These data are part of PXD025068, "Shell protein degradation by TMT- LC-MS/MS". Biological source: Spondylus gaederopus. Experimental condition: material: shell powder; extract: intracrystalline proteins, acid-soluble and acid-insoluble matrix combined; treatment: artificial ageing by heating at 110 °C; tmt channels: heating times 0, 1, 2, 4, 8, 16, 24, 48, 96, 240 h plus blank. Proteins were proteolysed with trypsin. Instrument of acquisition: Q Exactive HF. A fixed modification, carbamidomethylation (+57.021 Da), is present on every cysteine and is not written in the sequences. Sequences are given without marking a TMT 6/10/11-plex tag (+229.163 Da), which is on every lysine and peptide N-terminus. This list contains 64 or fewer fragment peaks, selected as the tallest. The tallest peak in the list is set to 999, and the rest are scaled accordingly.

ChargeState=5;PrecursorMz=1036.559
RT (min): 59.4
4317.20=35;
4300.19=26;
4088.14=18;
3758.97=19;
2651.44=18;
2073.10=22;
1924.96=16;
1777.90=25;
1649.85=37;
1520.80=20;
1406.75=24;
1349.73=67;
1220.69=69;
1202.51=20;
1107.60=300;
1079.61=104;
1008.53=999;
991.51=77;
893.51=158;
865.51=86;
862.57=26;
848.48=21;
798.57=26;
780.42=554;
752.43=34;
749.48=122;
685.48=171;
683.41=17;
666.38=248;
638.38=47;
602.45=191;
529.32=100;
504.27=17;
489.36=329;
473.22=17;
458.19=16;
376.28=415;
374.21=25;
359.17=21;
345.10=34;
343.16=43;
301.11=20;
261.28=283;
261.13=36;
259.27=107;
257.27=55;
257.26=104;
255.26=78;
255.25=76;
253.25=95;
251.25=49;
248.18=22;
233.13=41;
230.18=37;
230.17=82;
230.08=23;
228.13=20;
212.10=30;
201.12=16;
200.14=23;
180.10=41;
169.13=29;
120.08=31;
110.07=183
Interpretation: LGEHNIDVLEGNEQFINAAKIITHPNFNGNTLDNDIM(ox)LIK, probability 0.99
Mods: oxidation on M37
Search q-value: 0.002
Protein: Trypsin (P00761)
Protein positions: 58-97
Neutral mass: 5177.759 Da
Annotation: 1008.53 b7, 780.42 b5, 376.28 y1, 489.36 y2, 1107.60 b8, 666.38 b4, 602.45 y3, 110.07 immonium H, 685.48 y4-64, 893.51 b6, 749.48 y4, 1079.61 a8, 529.32 b3, 865.51 a6, 230.17 cleaved tag, 991.51 b7-17, 1220.69 b9, 1349.73 b10, 638.38 a4, 343.16 int. NID, 233.13 int. IM(ox)-28, 1649.85 b13, 261.13 int. IM(ox), 4317.20 b35, 345.10 int. DND, 752.43 a5, 120.08 immonium F, 212.10 int. PN, 4300.19 b35-17, 798.57 y5-64, 862.57 y5, 374.21 int. IM(ox)L, 1777.90 b14, 1406.75 b11, 200.14 int. NI-28, 230.08 int. DN, 359.17 int. PNF, 301.11 int. EGN, 1520.80 b12, 228.13 int. NI, 3758.97 b30, 2651.44 b20, 4088.14 b33, 473.22 int. PNFN, 458.19 int. LDND, 1924.96 b15